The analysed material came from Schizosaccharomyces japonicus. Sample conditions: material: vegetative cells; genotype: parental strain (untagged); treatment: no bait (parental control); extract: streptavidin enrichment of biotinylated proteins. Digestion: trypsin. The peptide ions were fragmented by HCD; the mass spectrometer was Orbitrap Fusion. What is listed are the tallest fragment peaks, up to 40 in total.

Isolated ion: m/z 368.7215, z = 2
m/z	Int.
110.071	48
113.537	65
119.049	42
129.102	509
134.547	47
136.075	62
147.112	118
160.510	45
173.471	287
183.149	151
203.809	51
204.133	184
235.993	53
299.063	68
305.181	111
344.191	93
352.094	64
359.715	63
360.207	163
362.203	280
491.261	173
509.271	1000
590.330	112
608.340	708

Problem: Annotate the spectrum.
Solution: y1-H2O = 129.102; y1 = 147.112; y2 = 204.133; y3 = 305.181; y4-H2O = 344.191; parent-H2O^2 = 359.715; parent-NH3^2 = 360.207; y4 = 362.203; y5-H2O = 491.261; y5 = 509.271; b6 = 590.330; y6 = 608.340

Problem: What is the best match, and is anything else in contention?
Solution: KVFGTGK (99%)

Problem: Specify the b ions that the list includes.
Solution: b6.

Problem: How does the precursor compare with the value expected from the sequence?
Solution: Calculated m/z: 368.7212; error: +0.7 ppm.

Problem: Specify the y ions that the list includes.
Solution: y1, y2, y3, y4, y5 and y6.

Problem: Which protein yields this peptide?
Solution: 40S ribosomal protein S24 (rps24b, B6JVQ3), residues 117 to 123.